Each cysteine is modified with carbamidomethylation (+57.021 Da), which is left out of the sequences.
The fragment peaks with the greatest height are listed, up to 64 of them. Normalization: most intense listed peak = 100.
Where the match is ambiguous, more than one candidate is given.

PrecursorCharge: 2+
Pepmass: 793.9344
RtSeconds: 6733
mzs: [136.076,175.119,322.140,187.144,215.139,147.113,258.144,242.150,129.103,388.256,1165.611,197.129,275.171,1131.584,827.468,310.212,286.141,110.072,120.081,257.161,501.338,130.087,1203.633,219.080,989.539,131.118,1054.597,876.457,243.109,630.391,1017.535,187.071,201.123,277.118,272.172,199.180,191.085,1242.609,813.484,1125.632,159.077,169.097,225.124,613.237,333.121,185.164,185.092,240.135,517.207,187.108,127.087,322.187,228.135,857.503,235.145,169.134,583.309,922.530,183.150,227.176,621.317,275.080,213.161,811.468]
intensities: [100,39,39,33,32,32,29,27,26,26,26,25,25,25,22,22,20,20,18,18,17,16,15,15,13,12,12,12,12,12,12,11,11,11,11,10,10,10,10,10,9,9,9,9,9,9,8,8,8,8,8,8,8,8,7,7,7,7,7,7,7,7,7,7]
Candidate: LTLQNCNLEIIQK
Chance of being right: 0.99
Could also be: none found
PTMs: only the fixed ones
Elemental formula: C68H119N19O22S
Precursor mass error: +2.8 ppm
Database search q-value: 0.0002
From protein: P-granule-associated novel protein 1 (pan-1, Q9U3A0)
Position in protein: 204-216
Species: Caenorhabditis elegans
Assignments: y1-H2O = 129.103, y1-NH3 = 130.087, y1 = 147.113, a2 = 187.144, b2-H2O = 197.129, b2 = 215.139, y2-H2O = 257.161, y2-NH3 = 258.144, y2 = 275.171, b3-H2O = 310.212, y3 = 388.256, y4 = 501.338, int. CNLE = 517.207, y10-H2O(2+) = 621.317, y7 = 857.503, y8 = 1017.535, y9 = 1131.584, y10-NH3 = 1242.609

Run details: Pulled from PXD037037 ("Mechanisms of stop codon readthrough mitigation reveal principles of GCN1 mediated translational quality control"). Species listed for the study: Caenorhabditis elegans and Homo sapiens. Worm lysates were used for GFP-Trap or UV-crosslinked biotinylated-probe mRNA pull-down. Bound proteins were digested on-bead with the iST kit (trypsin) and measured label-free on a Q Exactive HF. Digestion was done with trypsin. Precursors were fragmented using HCD; instrument: Q Exactive HF.